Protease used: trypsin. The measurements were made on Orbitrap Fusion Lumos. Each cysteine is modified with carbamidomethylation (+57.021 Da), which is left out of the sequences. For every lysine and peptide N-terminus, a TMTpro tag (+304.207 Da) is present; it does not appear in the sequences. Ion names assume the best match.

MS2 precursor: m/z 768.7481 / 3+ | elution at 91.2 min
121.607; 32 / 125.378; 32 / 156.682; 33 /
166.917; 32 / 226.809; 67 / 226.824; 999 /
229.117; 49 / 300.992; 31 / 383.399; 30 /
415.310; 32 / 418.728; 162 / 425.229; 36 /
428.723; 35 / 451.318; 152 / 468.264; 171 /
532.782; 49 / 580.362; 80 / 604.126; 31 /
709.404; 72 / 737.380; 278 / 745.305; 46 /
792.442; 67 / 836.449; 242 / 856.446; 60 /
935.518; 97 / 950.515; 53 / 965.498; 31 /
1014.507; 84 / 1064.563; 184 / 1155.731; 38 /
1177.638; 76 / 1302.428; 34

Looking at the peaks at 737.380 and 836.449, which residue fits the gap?
The difference is 99.069, which corresponds to valine (V), residue mass 99.068.

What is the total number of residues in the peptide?
Number of residues: 15.

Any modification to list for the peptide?
Yes, the following: oxidation on M12.

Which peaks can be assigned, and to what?
451.32: y1+ +K
580.36: y2+ +E
709.40: y3+ +E
856.45: y4+ +M(+15.99)
428.72: y4++
1014.51: y6+ +SA
737.38: b4+
836.45: b5+ +V
935.52: b6+ +V
1064.56: b7+ +E
1177.64: b8+ +L
792.44: y4-CH4SO+
950.52: y6-CH4SO+

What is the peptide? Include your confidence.
#1 SVMDVVELISAM(+15.99)EEK [0.99]